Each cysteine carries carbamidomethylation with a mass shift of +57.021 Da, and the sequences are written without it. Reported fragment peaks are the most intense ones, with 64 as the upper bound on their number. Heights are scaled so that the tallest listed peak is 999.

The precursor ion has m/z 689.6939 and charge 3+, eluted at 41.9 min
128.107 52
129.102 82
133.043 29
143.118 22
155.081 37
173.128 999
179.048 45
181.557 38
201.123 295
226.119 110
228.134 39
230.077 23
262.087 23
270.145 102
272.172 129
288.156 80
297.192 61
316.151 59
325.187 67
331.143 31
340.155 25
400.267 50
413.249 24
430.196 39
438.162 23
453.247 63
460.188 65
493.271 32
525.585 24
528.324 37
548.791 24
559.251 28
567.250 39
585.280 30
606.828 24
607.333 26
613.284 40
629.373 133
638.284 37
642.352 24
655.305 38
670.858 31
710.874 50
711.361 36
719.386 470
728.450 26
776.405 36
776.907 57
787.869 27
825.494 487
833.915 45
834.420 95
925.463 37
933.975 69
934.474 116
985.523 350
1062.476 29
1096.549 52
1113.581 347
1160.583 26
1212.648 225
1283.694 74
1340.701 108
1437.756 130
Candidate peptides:
* TVSIDNPGAVQCPVTQKPR (99%)
Mods: only the fixed ones
Mass error: +1.0 ppm
Share of listed intensity explained: 85%
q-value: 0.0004
Observed mass: 2066.060 Da
Order not shown by the fragments: T1-V2, P18-R19
Assignments: y2 +PR = 272.17, y3 +K = 400.27, y4 +Q = 528.32, y5 +T = 629.37, y6 +V = 728.45, y7 +P = 825.49, y7^2+ = 413.25, y8 +C = 985.52, y8^2+ = 493.27, y9 +Q = 1113.58, y10 +V = 1212.65, y10^2+ = 606.83, y11 +A = 1283.69, y11^2+ = 642.35, y12 +G = 1340.70, y12^2+ = 670.86, y13 +P = 1437.76, y13^2+ = 719.39, y14^2+ +N = 776.41, y15^2+ +D = 833.92, y17^2+ +SI = 933.98, b2 +TV = 201.12, b3 +S = 288.16, y9-17 = 1096.55, y13-17^2+ = 710.87, y17-17^2+ = 925.46, b3-18 = 270.15, b6-17 = 613.28, a2 = 173.13, int. PG = 155.08, int. PGA = 226.12, int. VQ = 228.13, int. DN = 230.08, int. SID = 316.15, int. PGAV = 325.19, int. SIDN = 430.20, int. PGAVQ = 453.25, imm(C(cam)) = 133.04, y10^2+ M+1 = 607.33, y14^2+ M+1 = 776.91, y17^2+ M+1 = 934.47

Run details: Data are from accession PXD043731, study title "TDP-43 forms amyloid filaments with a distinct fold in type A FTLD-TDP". Sampled organism(s): Homo sapiens. The protease here was chymotrypsin. Precursors were fragmented using HCD; instrument: Orbitrap Eclipse.